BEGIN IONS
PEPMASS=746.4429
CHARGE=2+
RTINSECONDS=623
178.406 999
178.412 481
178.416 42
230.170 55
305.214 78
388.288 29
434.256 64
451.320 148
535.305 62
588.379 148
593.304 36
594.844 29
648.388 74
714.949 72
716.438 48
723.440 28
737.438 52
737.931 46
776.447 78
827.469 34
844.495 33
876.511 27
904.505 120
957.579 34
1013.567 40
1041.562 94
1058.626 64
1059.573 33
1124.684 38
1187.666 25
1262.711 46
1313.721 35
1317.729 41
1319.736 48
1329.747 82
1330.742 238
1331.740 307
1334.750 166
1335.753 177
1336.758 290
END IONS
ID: [TMTpro]-ETLQQHK[TMTpro]
Est. probability: 99%
Elemental formula: C53[13C]14H112N14[15N]4O19
Share of listed intensity explained: 27%
Marked peaks: y1 (451.320) | y2 (588.379) | y3 (716.438) | y4 (844.495) | y5 (957.579) | y6 (1058.626) | b1 (434.256) | b2 (535.305) | b3 (648.388) | b4 (776.447) | b5 (904.505) | b6 (1041.562) | y4-NH3 (827.469) | a5 (876.511) | a6 (1013.567) | prec-H2O++ (737.438) | prec-NH3++ (737.931) | intact tag (305.214)

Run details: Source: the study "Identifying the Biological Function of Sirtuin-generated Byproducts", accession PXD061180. Material from Homo sapiens was analysed. The sample: strain: HCT116; material: cell lysate; extract: soluble fraction after 48-58 °C heat gradient; multiplexed treatments: water control, O-acetyl-ADP-ribose, ADP-ribose, nicotinamide, NAD, AMP (1 mM each). Digestion protease: trypsin. Instrument: Orbitrap Fusion Lumos (fragmentation by HCD).